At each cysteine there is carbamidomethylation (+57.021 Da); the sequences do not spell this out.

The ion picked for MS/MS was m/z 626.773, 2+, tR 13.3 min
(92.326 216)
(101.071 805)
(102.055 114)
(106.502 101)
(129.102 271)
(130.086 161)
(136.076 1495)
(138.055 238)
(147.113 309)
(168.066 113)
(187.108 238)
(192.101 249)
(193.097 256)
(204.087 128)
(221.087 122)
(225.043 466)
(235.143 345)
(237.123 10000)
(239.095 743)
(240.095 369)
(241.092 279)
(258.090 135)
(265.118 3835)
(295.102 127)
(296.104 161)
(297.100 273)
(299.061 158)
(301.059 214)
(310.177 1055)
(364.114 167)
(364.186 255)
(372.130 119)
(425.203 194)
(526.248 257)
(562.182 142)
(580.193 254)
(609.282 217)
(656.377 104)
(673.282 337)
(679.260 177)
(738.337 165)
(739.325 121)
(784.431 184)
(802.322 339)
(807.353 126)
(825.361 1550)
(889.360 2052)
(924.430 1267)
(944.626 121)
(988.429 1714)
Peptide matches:
1. TYVSEM[Oxidation]TDYK - very strong
Modifications: oxidation on M6
Formula: C54H81N11O21S
Theoretical neutral mass: 1251.5329 Da
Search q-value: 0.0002
Observed mass: 1251.531 Da
Residues whose order the peaks leave open: T1-Y2
Fragment matches: 102.06 (Imm-E), 129.10 (y1-H2O), 130.09 (y1-NH3), 136.08 (Imm-Y), 147.11 (y1), 187.11 (internal-VS), 237.12 (a2), 265.12 (b2), 310.18 (y2), 364.19 (b3), 425.20 (y3), 526.25 (y4), 673.28 (y5), 802.32 (y6), 825.36 (y7-CH4SO), 889.36 (y7), 924.43 (y8-CH4SO), 988.43 (y8)

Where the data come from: Recorded for this sample: organism: Arabidopsis thaliana; strain: Columbia; material: native 2D gel piece of submerged culture medium; genotype: wild type; medium: B5 liquid medium with 1% sucrose; extract: in-gel Lys-C/trypsin digest. Proteins were proteolysed with trypsin. The instrument in this experiment was Q Exactive; ions were fragmented by HCD.